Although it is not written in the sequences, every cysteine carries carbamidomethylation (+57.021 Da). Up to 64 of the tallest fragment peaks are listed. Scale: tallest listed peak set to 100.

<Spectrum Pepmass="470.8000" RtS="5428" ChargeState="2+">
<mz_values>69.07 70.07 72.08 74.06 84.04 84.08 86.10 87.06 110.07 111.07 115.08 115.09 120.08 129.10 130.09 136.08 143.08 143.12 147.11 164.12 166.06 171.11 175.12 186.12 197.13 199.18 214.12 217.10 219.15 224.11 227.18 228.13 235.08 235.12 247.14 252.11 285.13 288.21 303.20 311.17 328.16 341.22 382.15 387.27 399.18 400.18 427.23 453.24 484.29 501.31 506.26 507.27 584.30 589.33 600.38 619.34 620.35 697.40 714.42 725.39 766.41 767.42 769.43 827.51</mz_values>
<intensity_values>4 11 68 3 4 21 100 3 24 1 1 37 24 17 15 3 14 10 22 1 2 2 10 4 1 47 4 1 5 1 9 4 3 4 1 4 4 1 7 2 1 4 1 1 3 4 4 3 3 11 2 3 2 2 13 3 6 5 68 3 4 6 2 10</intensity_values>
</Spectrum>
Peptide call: IINVNVLR
Assignment confidence: high
Mods: none | Error: -1.2 ppm | Matched intensity: 55% | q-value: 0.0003 | Taxon: Plasmodium berghei | Precursor neutral mass: 939.585 Da
What each peak is:
  175.12 y1
  288.21 y2
  387.27 y3
  501.31 y4
  600.38 y5
  714.42 y6
  827.51 y7
  227.18 b2
  341.22 b3
  697.40 y6-NH3
  199.18 a2
  186.12 int. NV-CO
  214.12 int. NV
  228.13 int. IN
  328.16 int. NVN
  427.23 int. NVNV
  72.08 immonium V
  86.10 immonium L/I
  87.06 immonium N

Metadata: Proteins were cut into peptides with trypsin. Acquisition instrument: Q Exactive Plus.